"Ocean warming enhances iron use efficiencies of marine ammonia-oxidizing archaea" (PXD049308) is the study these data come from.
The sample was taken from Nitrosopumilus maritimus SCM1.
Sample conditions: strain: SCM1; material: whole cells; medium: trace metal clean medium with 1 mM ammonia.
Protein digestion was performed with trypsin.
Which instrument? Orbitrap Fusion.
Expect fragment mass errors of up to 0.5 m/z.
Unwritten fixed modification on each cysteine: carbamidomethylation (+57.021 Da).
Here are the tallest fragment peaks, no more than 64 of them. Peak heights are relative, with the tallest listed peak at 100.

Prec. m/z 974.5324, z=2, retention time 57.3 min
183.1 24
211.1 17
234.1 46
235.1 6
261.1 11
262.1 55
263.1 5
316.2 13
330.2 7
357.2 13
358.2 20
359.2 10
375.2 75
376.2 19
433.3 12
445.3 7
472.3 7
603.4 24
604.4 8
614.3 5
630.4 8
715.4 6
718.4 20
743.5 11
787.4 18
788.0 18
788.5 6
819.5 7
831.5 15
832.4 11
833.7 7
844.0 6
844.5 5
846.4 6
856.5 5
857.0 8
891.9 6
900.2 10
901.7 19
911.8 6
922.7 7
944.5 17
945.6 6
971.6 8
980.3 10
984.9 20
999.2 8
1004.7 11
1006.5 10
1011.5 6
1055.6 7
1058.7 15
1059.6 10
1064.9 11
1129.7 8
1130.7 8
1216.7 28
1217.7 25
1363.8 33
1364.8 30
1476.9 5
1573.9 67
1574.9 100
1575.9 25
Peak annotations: 261.1: y2+; 433.3: y4+; 603.4: y6+; 718.4: y7+; 831.5: y8+; 944.5: y9+; 1058.7: y10+; 1129.7: y11+; 1216.7: y12+; 1363.8: y13+; 1476.9: y14+; 1573.9: y15+; 787.4: y15++; 844.0: y16++; 262.1: b2+; 375.2: b3+; 472.3: b4+; 819.5: b7+; 357.2: b3-H2O+; 358.2: b3-NH3+; 715.4: b6-NH3+; 234.1: a2+; 376.2: b3+ isotope; 604.4: y6+ isotope; 945.6: y9+ isotope; 1059.6: y10+ isotope; 1217.7: y12+ isotope; 1364.8: y13+ isotope
Peptide call: NFLPIFSANLIDGLTANK (almost certain, 99%)
PTMs: none
Formula: C90H142N22O26
Calculated monoisotopic mass: 1947.0466 Da
Precursor mass error: +1.9 ppm
Share of listed intensity explained: 57%
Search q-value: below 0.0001
Neutral mass: 1947.050 Da
Order not fixed by the main ion series: N1-F2, G13-L14, T15-A16, N17-K18